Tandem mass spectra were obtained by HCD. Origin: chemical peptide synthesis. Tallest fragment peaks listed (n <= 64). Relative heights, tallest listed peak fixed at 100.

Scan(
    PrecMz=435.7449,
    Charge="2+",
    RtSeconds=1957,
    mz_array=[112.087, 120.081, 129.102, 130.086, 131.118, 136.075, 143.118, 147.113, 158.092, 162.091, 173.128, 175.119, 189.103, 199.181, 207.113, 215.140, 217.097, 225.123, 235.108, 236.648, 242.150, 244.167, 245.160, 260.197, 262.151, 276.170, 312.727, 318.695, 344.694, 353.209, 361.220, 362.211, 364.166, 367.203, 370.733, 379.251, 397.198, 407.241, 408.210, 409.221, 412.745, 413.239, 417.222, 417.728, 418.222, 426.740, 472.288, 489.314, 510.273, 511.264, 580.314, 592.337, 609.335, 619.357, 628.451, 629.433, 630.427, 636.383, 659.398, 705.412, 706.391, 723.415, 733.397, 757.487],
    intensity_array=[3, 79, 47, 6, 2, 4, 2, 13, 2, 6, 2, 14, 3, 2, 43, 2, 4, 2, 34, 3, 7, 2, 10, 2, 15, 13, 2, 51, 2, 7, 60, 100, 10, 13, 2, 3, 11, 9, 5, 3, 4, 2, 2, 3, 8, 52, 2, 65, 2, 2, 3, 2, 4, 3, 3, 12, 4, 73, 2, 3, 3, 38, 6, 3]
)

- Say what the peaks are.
  112.09 [imm. R-NH3]; 120.08 [imm. F]; 158.09 [y1-NH3]; 175.12 [y1]; 207.11 [a2]; 217.10 [b2-H2O]; 235.11 [b2]; 236.65 [y4-NH3++]; 245.16 [y4++]; 262.15 [y2]; 276.17 [int(FK)]; 318.70 [y5++]; 353.21 [y6-H2O++]; 361.22 [y3]; 362.21 [y6++]; 364.17 [b3-H2O]; 426.74 [prec-H2O++]; 472.29 [y4-NH3]; 489.31 [y4]; 510.27 [b4]; 609.34 [b5]; 619.36 [y5-NH3]; 636.38 [y5]; 706.39 [y6-NH3]; 723.42 [y6]

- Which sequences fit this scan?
  1. FSFKVSR 99%

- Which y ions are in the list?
  y1, y2, y3, y4, y5 and y6.

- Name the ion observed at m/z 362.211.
  mz=362.211; ion=y6++; description=the last 6 residues (SFKVSR), charge 2+

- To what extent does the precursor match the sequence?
  Calculated m/z 435.7452 implies an error of -0.8 ppm.

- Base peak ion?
  Ion: y6++. m/z: 362.211. Corresponds to the last 6 residues (SFKVSR), charge 2+.